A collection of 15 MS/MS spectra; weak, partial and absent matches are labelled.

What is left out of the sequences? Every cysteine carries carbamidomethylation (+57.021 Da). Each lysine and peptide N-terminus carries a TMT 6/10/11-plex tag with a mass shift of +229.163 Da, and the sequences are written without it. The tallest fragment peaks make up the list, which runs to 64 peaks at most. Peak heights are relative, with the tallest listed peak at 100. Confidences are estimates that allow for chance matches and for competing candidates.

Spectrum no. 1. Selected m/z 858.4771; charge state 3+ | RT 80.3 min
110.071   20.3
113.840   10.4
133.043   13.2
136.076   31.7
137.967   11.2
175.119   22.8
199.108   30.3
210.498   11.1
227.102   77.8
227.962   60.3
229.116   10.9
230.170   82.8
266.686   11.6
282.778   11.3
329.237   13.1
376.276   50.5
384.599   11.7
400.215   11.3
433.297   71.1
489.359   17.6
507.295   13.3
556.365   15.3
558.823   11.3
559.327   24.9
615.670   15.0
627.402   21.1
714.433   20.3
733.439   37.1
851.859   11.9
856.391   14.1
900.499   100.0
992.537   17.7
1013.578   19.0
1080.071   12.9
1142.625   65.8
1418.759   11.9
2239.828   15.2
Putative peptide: VLNASADIEPELVCVNSVGK isolated at M+1
Confidence: 99%
Fragment ions:
y1 +K	376.276
y2 +G	433.297
y3^2 +V	266.686
y5 +NS	733.439
y7 +CV	992.537
b1 +V	329.237
b3 +LN	556.365
b4 +A	627.402
b5 +S	714.433
b7 +AD	900.499
b8 +I	1013.578
b9 +E	1142.625
int(EP-CO)	199.108
int(EP)	227.102
int(DI)	229.116
int(VNSV)	400.215
C(cam) immonium	133.043
whole tag	230.170

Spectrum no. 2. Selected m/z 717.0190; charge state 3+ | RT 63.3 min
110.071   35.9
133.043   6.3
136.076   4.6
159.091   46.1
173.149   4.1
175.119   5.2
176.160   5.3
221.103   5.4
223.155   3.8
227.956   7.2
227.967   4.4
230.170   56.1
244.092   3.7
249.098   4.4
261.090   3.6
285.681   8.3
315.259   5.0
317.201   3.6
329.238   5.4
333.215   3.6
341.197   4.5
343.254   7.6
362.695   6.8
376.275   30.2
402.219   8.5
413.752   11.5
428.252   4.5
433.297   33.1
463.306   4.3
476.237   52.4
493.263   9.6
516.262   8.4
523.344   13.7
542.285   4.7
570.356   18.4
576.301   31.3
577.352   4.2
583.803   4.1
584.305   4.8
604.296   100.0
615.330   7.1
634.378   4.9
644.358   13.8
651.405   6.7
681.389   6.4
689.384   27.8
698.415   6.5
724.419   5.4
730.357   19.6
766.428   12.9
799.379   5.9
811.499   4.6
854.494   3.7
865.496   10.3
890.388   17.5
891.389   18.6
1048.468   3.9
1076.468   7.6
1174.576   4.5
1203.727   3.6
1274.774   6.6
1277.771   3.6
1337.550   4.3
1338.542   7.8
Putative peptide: GDNVDCWMEIQHGK isolated at M+2
Confidence: 99%
Fragment ions:
y1 +K	376.275
y2 +G	433.297
y3 +H	570.356
y3^2	285.681
y4 +Q	698.415
y5 +I	811.499
b2 +GD	402.219
b3 +N	516.262
b4 +V	615.330
b5 +D	730.357
b6 +C	890.388
b7 +W	1076.468
y4-NH3	681.389
y4-NH3^2	341.197
a7	1048.468
H immonium	110.071
C(cam) immonium	133.043
W immonium	159.091
whole tag	230.170
b6 iso1	891.389

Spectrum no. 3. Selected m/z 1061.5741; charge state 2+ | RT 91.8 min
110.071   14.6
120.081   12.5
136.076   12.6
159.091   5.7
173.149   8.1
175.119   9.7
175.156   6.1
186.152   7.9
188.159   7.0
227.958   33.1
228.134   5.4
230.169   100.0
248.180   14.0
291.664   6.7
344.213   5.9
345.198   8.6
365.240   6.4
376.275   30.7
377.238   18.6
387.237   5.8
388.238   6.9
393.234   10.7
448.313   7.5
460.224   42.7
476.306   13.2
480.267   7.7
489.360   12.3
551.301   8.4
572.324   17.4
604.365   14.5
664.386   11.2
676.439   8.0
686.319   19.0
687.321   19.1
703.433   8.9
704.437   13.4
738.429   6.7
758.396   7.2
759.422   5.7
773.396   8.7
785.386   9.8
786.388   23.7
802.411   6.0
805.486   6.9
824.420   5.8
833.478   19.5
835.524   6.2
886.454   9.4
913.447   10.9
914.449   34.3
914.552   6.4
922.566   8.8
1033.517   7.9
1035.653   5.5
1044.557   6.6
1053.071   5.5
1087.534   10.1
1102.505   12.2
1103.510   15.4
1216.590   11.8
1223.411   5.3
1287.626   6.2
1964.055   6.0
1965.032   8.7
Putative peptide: YSALCYDLAAFQLK isolated at M+1
Confidence: 99%
Fragment ions:
y1 +K	376.275
y2 +L	489.360
y5 +AFQ	835.524
b1 +Y	393.234
b2 +S	480.267
b3 +A	551.301
b4 +L	664.386
b5 +C	824.420
b7 +YD	1102.505
a1	365.240
F immonium	120.081
Y immonium	136.076
whole tag	230.169
b7 iso1	1103.510

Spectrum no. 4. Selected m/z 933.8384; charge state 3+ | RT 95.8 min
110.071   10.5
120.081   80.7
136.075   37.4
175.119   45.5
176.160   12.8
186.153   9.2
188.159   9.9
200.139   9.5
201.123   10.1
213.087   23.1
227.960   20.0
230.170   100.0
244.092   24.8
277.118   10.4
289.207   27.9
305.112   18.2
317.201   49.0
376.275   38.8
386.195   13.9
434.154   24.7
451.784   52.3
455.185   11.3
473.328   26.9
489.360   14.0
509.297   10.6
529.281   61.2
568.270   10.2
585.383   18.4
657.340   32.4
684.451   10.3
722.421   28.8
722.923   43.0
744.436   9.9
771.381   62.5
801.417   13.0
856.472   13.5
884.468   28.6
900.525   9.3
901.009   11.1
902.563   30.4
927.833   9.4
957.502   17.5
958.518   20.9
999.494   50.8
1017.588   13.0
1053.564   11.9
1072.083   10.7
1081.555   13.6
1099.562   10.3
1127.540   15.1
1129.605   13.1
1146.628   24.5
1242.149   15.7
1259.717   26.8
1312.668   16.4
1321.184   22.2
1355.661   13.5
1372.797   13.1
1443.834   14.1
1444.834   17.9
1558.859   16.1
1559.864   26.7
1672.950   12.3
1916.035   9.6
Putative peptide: SPDQNIDQLDALLEDLKQER isolated at M+1
Confidence: 99%
Fragment ions:
y1 +R	175.119
y5	902.563
y5^2	451.784
y6 +D	1017.588
y6^2	509.297
y7 +E	1146.628
y8 +L	1259.717
y9 +L	1372.797
y10 +A	1443.834
y10^2	722.421
y11 +D	1558.859
b1 +S	317.201
b3 +PD	529.281
b4 +Q	657.340
b5 +N	771.381
b6 +I	884.468
b7 +D	999.494
b10 +QLD	1355.661
y7-NH3	1129.605
a1	289.207
a6	856.472
precursor-NH3^3	927.833
int(PD)	213.087
int(DQ)	244.092
int(PDQN)	455.185
int(PDQNI)	568.270
whole tag	230.170
y10^2 iso1	722.923
y10 iso1	1444.834
y11 iso1	1559.864

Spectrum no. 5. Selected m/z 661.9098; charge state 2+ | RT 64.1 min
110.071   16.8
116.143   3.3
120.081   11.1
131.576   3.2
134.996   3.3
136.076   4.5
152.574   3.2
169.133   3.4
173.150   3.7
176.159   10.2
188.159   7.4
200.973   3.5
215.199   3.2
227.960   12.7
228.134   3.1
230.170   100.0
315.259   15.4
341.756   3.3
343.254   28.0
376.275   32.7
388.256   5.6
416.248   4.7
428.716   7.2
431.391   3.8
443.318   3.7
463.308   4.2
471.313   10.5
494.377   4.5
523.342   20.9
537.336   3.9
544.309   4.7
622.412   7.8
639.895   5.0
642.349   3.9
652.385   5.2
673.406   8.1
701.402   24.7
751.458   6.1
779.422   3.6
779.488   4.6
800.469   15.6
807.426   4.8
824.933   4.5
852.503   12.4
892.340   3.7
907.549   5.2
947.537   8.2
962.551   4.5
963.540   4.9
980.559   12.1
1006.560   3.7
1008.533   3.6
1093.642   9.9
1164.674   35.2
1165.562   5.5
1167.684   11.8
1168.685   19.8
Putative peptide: LQTQ(+0.98)VFK
Confidence: 99%
Fragment ions:
y1 +K	376.275
y2 +F	523.342
y3 +V	622.412
y4 +Q(+0.98)	751.458
y5 +T	852.503
y6 +Q	980.559
b1 +L	343.254
b2 +Q	471.313
b4 +TQ(+0.98)	701.402
b5 +V	800.469
b6 +F	947.537
y6-H2O	962.551
y6-NH3	963.540
a1	315.259
a2	443.318
a4	673.406
F immonium	120.081
whole tag	230.170

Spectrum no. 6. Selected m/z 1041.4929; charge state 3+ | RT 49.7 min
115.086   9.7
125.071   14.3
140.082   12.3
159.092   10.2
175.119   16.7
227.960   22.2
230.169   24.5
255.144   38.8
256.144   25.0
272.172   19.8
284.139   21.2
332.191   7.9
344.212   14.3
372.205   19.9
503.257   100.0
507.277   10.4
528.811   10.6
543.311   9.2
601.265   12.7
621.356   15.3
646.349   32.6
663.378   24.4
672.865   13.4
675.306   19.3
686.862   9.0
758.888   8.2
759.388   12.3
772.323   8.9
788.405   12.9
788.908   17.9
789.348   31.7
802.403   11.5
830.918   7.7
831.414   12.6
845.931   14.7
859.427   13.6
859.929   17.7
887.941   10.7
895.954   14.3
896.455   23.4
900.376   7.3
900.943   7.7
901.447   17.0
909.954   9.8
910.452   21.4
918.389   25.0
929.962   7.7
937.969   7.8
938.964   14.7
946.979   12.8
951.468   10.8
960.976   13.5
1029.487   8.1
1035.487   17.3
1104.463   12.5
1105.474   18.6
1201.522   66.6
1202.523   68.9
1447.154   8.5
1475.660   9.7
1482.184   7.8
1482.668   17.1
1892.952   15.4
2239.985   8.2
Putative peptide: NYRPPVQSGGSSGSGGTTPWENGDSGSPR isolated at M+2
Confidence: 99%
Fragment ions:
y1 +R	175.119
y2 +P	272.172
y5 +SGS	503.257
y7 +GD	675.306
y8 +N	789.348
y9 +E	918.389
y10 +W	1104.463
y11 +P	1201.522
y11^2	601.265
b1 +N	344.212
b2 +Y	507.277
b3 +R	663.378
b3^2	332.191
b11^2	686.862
b13^2 +SG	758.888
b14^2 +S	802.403
b15^2 +G	830.918
b16^2 +G	859.427
b17^2 +T	909.954
y2-NH3	255.144
y8-NH3	772.323
y9-H2O	900.376
b3-NH3	646.349
b4-NH3^2	372.205
b17-H2O^2	900.943
b18-H2O^2	951.468
int(PW-CO)	256.144
int(PW)	284.139
W immonium	159.092
whole tag	230.169
b13^2 iso1	759.388
b15^2 iso1	831.414
b16^2 iso1	859.929
b17-H2O^2 iso1	901.447
b17^2 iso1	910.452
y10 iso1	1105.474
y11 iso1	1202.523

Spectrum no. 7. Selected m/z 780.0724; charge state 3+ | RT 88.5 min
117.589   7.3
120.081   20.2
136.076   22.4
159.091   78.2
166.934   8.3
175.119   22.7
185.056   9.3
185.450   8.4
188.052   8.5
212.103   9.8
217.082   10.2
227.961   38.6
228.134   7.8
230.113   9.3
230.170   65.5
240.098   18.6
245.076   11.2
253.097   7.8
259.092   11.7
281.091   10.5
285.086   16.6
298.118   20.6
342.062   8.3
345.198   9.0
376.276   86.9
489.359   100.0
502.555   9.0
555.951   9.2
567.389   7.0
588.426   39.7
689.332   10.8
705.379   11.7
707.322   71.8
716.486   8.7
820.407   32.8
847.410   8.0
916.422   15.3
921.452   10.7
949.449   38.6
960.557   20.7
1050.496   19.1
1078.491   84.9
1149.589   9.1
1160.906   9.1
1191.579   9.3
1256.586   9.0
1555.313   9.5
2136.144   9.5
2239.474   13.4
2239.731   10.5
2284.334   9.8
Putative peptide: TTCDIEEIWDEQVLK isolated at M+1
Confidence: 99%
Fragment ions:
y1 +K	376.276
y2 +L	489.359
y3 +V	588.426
y4 +Q	716.486
y6 +DE	960.557
b4	707.322
b5 +I	820.407
b6 +E	949.449
b7 +E	1078.491
b8 +I	1191.579
a6	921.452
a7	1050.496
int(DE-CO)	217.082
int(QV)	228.134
int(DE)	245.076
int(EE)	259.092
W immonium	159.091
whole tag	230.170

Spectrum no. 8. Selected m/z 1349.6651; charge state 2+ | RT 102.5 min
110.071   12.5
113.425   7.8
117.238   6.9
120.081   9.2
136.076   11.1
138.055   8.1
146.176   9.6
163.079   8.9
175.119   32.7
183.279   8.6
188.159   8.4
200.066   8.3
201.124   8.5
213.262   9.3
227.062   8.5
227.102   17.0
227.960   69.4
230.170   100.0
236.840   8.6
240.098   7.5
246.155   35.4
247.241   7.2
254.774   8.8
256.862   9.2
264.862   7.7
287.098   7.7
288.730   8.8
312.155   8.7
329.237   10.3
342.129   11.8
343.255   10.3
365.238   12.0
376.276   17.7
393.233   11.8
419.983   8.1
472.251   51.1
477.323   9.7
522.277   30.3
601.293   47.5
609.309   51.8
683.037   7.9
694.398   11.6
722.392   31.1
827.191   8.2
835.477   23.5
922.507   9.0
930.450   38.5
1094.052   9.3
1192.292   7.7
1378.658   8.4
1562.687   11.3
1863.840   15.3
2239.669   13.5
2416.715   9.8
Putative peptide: YESIISTLCENLDTLDEPEAR isolated at M+1
Confidence: 90%
Other candidates: YESIISTLCEN(+0.98)LDTLDEPEAR (5%)
The 1 Da shift has two readings: isotope or deamidation.
Fragment ions (first sequence):
y1 +R	175.119
y2 +A	246.155
y4 +PE	472.251
y5 +E	601.293
y8 +TLD	930.450
b1 +Y	393.233
b2 +E	522.277
b3 +S	609.309
b4 +I	722.392
b5 +I	835.477
b6 +S	922.507
a1	365.238
a4	694.398
int(SI)	201.124
int(EP)	227.102
int(DEP)	342.129
Y immonium	136.076
whole tag	230.170

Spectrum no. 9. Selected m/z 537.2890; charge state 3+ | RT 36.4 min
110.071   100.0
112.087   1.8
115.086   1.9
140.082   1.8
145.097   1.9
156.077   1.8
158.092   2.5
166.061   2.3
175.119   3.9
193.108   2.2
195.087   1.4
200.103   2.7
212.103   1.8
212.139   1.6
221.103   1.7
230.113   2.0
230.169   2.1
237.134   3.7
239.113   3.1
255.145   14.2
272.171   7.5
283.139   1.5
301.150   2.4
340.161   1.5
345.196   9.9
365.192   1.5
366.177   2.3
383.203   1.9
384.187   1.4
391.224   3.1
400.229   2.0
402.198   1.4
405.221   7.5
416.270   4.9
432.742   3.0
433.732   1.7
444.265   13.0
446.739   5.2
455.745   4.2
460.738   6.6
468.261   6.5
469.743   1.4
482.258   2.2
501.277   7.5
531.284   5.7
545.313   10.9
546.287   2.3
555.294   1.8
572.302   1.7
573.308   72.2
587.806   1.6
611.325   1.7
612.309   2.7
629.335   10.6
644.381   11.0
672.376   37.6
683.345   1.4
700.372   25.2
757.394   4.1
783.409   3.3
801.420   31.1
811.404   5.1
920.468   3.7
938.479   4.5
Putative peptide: DVEVHTAQTQPR
Confidence: 99%
Fragment ions:
y1 +R	175.119
y2 +P	272.171
y3 +Q	400.229
y4 +T	501.277
y5 +Q	629.335
y6 +A	700.372
y7 +T	801.420
y8 +H	938.479
y8^2	469.743
b1 +D	345.196
b2 +V	444.265
b3 +E	573.308
b4 +V	672.376
b5^2 +H	405.221
b6^2 +T	455.745
b8^2 +AQ	555.294
y1-NH3	158.092
y2-NH3	255.145
y3-NH3	383.203
y5-H2O	611.325
y5-NH3	612.309
y6-NH3	683.345
y7-H2O	783.409
y8-H2O	920.468
y8-H2O^2	460.738
b6-H2O^2	446.739
b7-H2O^2	482.258
b8-H2O^2	546.287
a2	416.270
a3	545.313
a4	644.381
precursor-H2O^3	531.284
int(AQ)	200.103
int(QT-H2O)	212.103
int(HT-H2O)	221.103
int(QT)	230.113
int(VH)	237.134
int(HT)	239.113
int(TAQ-H2O)	283.139
int(TAQ)	301.150
int(EVH)	366.177
int(TAQT)	402.198
H immonium	110.071
R-NH3 immonium	112.087
whole tag	230.169

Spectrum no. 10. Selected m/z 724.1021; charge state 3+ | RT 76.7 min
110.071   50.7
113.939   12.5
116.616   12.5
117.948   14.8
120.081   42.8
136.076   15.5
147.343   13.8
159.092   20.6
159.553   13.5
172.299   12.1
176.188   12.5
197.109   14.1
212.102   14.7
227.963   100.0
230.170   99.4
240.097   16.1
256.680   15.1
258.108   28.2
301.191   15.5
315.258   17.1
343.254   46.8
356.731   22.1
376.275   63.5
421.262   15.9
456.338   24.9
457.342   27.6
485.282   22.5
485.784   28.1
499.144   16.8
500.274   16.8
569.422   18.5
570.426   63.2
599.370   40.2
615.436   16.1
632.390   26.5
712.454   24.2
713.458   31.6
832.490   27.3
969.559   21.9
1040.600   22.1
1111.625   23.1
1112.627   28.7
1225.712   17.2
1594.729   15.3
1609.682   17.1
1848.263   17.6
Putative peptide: LQQLQEAAILAQQQK isolated at M+2
Confidence: 99%
Fragment ions:
y1 +K	376.275
y3 +QQ	632.390
b1 +L	343.254
b3 +QQ	599.370
b4 +L	712.454
b6 +QE	969.559
b7 +A	1040.600
b8 +A	1111.625
a1	315.258
whole tag	230.170
b4 iso1	713.458
b8 iso1	1112.627

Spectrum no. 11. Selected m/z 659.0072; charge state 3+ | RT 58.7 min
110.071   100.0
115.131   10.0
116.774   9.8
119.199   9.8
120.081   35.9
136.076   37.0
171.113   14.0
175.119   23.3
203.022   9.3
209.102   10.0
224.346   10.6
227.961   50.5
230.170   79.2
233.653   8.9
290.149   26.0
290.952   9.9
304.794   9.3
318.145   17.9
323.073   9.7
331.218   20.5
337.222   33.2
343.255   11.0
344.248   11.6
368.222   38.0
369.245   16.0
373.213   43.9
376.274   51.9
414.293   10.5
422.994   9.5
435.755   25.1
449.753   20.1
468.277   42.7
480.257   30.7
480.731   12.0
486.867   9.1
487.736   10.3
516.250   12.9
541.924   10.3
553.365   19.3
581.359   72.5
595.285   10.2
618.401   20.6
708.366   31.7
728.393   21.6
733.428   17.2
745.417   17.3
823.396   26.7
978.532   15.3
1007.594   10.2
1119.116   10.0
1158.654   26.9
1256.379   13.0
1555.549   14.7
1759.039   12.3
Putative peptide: RPFDPTAHDLDASFR isolated at M+1
Confidence: 99%
Fragment ions:
y1 +R	175.119
y4 +ASF	480.257
y5 +D	595.285
y6 +L	708.366
y7 +D	823.396
y8^2 +H	480.731
y9^2 +A	516.250
b4	745.417
b4^2	373.213
b2-NH3^2	233.653
b4-NH3	728.393
H immonium	110.071
F immonium	120.081
whole tag	230.170

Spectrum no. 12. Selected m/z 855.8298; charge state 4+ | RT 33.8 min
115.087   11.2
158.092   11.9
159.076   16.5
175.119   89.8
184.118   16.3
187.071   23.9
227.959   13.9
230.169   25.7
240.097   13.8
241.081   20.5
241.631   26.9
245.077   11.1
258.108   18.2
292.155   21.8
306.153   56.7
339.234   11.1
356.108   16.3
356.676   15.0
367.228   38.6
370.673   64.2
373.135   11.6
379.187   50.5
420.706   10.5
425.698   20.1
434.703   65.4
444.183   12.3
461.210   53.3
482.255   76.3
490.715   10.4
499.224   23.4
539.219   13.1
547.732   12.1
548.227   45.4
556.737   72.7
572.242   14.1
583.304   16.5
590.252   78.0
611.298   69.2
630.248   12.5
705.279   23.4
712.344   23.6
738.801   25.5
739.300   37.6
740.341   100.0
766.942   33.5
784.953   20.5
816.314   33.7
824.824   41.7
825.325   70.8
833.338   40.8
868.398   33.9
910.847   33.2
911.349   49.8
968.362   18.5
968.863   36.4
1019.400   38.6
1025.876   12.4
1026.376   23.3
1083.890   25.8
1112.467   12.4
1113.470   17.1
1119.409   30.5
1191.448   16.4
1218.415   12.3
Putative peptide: HDEEQEDAADDDGDGDREGDADQDEGGGDR isolated at M+1
Confidence: 80%
Fragment ions:
y1 +R	175.119
y5	461.210
y6 +E	590.252
y7 +D	705.279
y8 +Q	833.338
y10 +AD	1019.400
y12 +GD	1191.448
y14^2 +RE	738.801
y16^2 +GD	824.824
y18^2 +GD	910.847
y19^2 +D	968.362
y20^2 +D	1025.876
b1 +H	367.228
b1^2	184.118
b2 +D	482.255
b2^2	241.631
b3 +E	611.298
b3^2	306.153
b4 +E	740.341
b4^2	370.673
b5 +Q	868.398
b5^2	434.703
b6^2 +E	499.224
b7 +D	1112.467
b7^2	556.737
y1-NH3	158.092
y5-NH3	444.183
y6-H2O	572.242
y8-NH3	816.314
b5-H2O^2	425.698
b6-NH3^2	490.715
b7-H2O^2	547.732
b7-NH3^2	548.227
a1	339.234
a3	583.304
a4	712.344
int(DA-CO)	159.076
int(DA)	187.071
int(EQ-H2O)	240.097
int(DE)	245.077
int(EQ)	258.108
int(QED)	373.135
whole tag	230.169
y14^2 iso1	739.300
y16^2 iso1	825.325
y18^2 iso1	911.349
y19^2 iso1	968.863
y20^2 iso1	1026.376
b7 iso1	1113.470

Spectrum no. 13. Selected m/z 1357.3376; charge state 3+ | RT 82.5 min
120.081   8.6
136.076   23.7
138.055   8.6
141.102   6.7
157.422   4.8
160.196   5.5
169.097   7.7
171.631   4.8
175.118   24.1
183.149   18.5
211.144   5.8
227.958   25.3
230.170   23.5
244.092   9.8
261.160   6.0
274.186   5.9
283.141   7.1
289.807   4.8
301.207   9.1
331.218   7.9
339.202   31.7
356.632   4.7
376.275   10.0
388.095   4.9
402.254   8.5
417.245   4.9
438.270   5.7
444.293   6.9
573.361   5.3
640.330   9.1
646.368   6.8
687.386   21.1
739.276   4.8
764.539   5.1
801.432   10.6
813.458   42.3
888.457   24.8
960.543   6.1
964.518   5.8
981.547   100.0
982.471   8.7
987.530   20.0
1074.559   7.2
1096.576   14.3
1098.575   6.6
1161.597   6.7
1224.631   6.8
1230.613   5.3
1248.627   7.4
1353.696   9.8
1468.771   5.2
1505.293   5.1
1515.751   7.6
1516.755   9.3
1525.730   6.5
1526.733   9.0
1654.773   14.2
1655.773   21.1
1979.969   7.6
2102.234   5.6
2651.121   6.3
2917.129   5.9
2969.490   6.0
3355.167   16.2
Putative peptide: TAGLDNSVSSSYNEPIQVSDLFYQQDPAPANSAVVR isolated at M+1
Confidence: 95%
Fragment ions:
y1 +R	175.118
y2 +V	274.186
y4 +AV	444.293
y8	813.458
y10 +PA	981.547
y11 +D	1096.576
y12 +Q	1224.631
y14 +YQ	1515.751
b1 +T	331.218
b2 +A	402.254
b5 +GLD	687.386
b6 +N	801.432
b7 +S	888.457
b8 +V	987.530
b9 +S	1074.559
b10 +S	1161.597
b11 +S	1248.627
b13 +YN	1525.730
b14 +E	1654.773
y10-NH3	964.518
b11-H2O	1230.613
int(PA-CO)	141.102
int(PA)	169.097
int(PI-CO)	183.149
int(PI)	211.144
int(NE)	244.092
int(LF)	261.160
int(PAN)	283.141
int(PIQ)	339.202
int(PIQV)	438.270
int(PIQVSD)	640.330
F immonium	120.081
Y immonium	136.076
whole tag	230.170
y14 iso1	1516.755
b13 iso1	1526.733
b14 iso1	1655.773

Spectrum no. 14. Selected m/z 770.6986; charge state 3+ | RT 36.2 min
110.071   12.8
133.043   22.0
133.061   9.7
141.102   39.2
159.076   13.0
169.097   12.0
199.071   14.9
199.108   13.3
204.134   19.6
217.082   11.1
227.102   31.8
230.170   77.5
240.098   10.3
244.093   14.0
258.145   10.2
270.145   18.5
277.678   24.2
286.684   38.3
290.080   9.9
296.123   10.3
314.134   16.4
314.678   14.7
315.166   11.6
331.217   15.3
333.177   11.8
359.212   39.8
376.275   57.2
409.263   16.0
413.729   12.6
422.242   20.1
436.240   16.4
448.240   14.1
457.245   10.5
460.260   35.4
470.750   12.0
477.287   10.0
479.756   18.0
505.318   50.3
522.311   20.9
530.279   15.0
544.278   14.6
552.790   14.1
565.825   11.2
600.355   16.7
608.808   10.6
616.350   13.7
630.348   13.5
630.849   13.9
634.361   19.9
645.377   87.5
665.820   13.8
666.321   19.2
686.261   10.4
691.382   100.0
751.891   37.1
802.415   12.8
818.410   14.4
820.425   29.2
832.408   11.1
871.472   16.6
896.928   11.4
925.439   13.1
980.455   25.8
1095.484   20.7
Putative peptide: NSLDAIDEEMDVDVSPSSR isolated at M+2
Confidence: 60%
Fragment ions:
whole tag	230.170

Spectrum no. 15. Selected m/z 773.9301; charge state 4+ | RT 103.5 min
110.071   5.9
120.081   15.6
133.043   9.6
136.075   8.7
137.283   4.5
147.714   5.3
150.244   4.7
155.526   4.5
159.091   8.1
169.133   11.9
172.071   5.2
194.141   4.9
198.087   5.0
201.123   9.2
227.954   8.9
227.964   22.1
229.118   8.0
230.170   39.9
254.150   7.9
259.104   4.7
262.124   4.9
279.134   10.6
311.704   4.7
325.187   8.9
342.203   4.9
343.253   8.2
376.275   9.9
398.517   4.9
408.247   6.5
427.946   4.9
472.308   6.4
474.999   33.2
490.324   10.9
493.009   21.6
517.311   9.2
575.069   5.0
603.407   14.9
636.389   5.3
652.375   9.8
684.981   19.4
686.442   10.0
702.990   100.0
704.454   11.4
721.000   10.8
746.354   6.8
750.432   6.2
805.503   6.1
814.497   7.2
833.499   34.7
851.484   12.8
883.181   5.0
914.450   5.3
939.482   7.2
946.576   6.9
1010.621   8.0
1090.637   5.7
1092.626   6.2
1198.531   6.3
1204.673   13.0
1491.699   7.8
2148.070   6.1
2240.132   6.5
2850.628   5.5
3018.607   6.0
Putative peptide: LFLTELSGNVIDLCPVGALTNKPY
Confidence: 99%
Fragment ions:
y2 +PY	279.134
y3 +K	636.389
y4 +N	750.432
y5 +T	851.484
y8 +GAL	1092.626
b1 +L	343.253
b2 +F	490.324
b3 +L	603.407
b4 +T	704.454
b5 +E	833.499
b6 +L	946.576
b8 +SG	1090.637
b9 +N	1204.673
b2-H2O	472.308
b4-H2O	686.442
a5	805.503
int(PVG)	254.150
int(SGN)	259.104
int(PVGA)	325.187
int(IDL)	342.203
F immonium	120.081
C(cam) immonium	133.043
Y immonium	136.075
whole tag	230.170

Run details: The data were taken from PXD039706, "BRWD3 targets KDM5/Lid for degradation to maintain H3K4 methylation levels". Species sampled: Drosophila melanogaster. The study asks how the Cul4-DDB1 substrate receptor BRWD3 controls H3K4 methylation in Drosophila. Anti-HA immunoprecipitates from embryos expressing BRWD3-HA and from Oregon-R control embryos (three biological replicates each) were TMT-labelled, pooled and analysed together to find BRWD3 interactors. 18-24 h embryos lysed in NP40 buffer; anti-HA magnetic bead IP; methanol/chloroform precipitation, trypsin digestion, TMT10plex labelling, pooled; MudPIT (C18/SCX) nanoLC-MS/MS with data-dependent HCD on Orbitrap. The proteins had been digested by trypsin. Recorded with HCD fragmentation (instrument: Orbitrap Fusion).